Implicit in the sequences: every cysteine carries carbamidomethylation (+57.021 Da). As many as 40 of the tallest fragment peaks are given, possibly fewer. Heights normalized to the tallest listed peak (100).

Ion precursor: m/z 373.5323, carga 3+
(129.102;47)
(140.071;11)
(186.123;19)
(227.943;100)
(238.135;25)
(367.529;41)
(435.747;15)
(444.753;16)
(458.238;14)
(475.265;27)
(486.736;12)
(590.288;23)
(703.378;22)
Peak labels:
- 475.265: y4
- 238.135: y4++
- 590.288: y5
- 703.378: y6
- 444.753: y8++
- 486.736: b9++
- 129.102: y1-H2O
- 458.238: y4-NH3
- 435.747: y8-H2O++
- 367.529: parent-H2O+++
- 186.123: internal GK
ID: ETGKLDGRDK
Confidence: very strong, 99%
PTMs: none
Calculated monoisotopic mass: 1117.5728 Da
Error: +2.1 ppm
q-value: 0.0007
Measured neutral mass: 1117.575 Da

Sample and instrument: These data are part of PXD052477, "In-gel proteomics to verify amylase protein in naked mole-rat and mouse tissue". The study's record names Mus musculus and Heterocephalus glaber. Experimental condition: extract: in-gel tryptic digest. Proteins were subjected to digestion with trypsin. Fragment spectra were generated by HCD and measured on Orbitrap Exploris 480.